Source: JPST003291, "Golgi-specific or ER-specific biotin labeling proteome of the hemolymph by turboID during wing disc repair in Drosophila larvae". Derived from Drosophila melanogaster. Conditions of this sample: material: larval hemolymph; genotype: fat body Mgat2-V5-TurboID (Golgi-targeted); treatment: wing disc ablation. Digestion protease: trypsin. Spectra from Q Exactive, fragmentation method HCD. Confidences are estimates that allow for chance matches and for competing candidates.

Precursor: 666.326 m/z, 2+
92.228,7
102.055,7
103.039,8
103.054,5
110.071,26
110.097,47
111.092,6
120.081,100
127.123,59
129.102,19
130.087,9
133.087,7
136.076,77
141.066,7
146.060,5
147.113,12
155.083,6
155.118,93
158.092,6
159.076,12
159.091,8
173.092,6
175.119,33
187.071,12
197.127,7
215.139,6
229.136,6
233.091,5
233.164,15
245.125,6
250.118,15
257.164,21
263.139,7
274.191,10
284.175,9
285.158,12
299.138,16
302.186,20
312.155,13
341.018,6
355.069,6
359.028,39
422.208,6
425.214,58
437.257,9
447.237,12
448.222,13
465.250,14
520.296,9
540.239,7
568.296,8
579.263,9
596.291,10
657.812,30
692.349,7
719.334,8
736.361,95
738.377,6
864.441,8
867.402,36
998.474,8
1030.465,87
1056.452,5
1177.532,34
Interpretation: (+26)-KFYMPVDYSR (fairly high, 90%)
Modifications: an acetaldehyde adduct on the N-terminus | Theoretical neutral mass: 1330.6380 Da | Intensity explained: 68% | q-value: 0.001 | Source protein: Larval serum protein 1 alpha chain (Lsp1alpha, P11995) | Observed mass: 1330.637 Da | Order taken from the database: P5-V6, Y8-S9
Peaks accounted for:
F immonium	120.081
a1	127.123
Y immonium	136.076
b1	155.118
y1-NH3	158.092
y1	175.119
int(PV)	197.127
y2-NH3	245.125
a2	274.191
b2-H2O	284.175
b2-NH3	285.158
b2	302.186
int(PVD)	312.155
y3	425.214
a3	437.257
b3-H2O	447.237
b3-NH3	448.222
b3	465.250
y4	540.239
a4	568.296
b4	596.291
parent-NH3^2	657.812
y6-NH3	719.334
y6	736.361
y7	867.402
y8	1030.465
y9	1177.532